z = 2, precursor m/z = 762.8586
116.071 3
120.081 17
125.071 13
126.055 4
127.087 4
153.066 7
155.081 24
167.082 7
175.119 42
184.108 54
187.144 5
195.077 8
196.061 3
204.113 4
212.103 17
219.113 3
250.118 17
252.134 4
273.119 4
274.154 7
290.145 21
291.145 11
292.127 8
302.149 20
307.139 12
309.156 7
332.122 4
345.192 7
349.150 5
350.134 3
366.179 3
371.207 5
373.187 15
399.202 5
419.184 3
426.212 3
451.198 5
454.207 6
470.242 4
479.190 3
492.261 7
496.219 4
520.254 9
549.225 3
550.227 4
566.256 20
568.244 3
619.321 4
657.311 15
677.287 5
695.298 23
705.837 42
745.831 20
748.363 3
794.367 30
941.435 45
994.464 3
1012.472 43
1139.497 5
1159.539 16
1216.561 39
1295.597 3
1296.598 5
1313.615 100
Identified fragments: y1 +R (175.119) | y2 +D (290.145) | y3 +E (419.184) | y4 +F (566.256) | y5 +E (695.298) | y6 +V (794.367) | y7 +F (941.435) | y8 +A (1012.472) | y9 +F (1159.539) | y10 +G (1216.561) | y11 +P (1313.615) | y11++ (657.311) | y12++ +P (705.837) | b2 +NP (212.103) | b3 +P (309.156) | b4 +G (366.179) | y2-NH3 (273.119) | y4-NH3 (549.225) | y5-H2O (677.287) | y8-H2O (994.464) | y11-H2O (1295.597) | y11-NH3 (1296.598) | b2-NH3 (195.077) | b3-H2O (291.145) | b3-NH3 (292.127) | b4-NH3 (349.150) | b5-NH3 (496.219) | a2 (184.108) | internal-PG-CO (127.087) | internal-PG (155.081) | internal-FA (219.113) | internal-PPG (252.134) | internal-PGF (302.149) | internal-PGFA (373.187) | internal-PPGF (399.202) | internal-PPGFA (470.242) | internal-PGFAF (520.254) | internal-PGFAFV (619.321) | immonium F (120.081)
First choice: NPPGFAFVEFEDR (99%)
Chemical formula: C71H97N17O21
Monoisotopic mass: 1523.7045 Da
Cleavages seen: 12 of 12
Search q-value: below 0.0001

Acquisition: Species of origin: Drosophila melanogaster. Protease for the digest: trypsin. The fragmentation method was HCD, and the measurements were made on Q Exactive.